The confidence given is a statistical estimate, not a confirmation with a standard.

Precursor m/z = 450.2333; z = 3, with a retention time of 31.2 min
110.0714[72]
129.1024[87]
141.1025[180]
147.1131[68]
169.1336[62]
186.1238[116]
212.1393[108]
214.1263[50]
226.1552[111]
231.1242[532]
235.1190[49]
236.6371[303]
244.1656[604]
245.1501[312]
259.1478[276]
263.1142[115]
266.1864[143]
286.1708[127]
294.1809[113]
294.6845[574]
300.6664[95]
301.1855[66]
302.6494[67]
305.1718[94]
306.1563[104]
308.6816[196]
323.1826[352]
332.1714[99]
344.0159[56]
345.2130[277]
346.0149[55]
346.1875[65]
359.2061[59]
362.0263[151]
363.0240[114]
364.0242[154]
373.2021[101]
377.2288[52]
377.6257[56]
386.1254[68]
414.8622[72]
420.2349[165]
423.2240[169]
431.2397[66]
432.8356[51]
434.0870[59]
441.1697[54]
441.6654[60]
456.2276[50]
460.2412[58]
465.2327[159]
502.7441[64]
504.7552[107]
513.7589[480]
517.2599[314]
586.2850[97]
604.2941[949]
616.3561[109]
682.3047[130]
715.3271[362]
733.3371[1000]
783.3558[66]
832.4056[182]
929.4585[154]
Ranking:
- [Carbamidomethyl]-KHPPVESGDTPK, moderate, 75%
- K[Carbamidomethyl]HPPVESGDTPK, very low, 15%
Protein match: DNA (cytosine-5)-methyltransferase 3A (DNMT3A, Q9Y6K1); Residues: 56-67; Organism: Homo sapiens; Neutral mass: 1347.678 Da
Annotated peaks (first sequence): 110.0714 imm H | 129.1024 y1-H2O | 147.1131 y1 | 186.1238 b1 | 226.1552 y2-H2O | 235.1190 int HP | 244.1656 y2 | 259.1478 b4²⁺ | 294.1809 int PPV | 302.6494 y6²⁺ | 305.1718 b2-H2O | 306.1563 b2-NH3 | 308.6816 b5²⁺ | 323.1826 b2 | 332.1714 int HPP | 345.2130 y3 | 373.2021 b6²⁺ | 420.2349 b3 | 423.2240 int PPVE | 431.2397 int HPPV | 456.2276 y9-H2O²⁺ | 460.2412 y4 | 465.2327 y9²⁺ | 502.7441 b9²⁺ | 504.7552 y10-H2O²⁺ | 513.7589 y10²⁺ | 517.2599 y5 | 586.2850 y6-H2O | 604.2941 y6 | 616.3561 b5 | 715.3271 y7-H2O | 733.3371 y7 | 832.4056 y8 | 929.4585 y9

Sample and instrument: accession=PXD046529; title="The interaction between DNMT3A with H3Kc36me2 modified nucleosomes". Species of origin: Homo sapiens. The sample: material: recombinant DNMT3A1 (1-427) in complex with H3Kc36me2 nucleosomes; treatment: EDC/sulfo-NHS cross-linking; extract: gel bands above DNMT3A1 1-427, tryptic digest. Protein digestion was performed with trypsin. Acquisition instrument: Orbitrap Fusion Lumos.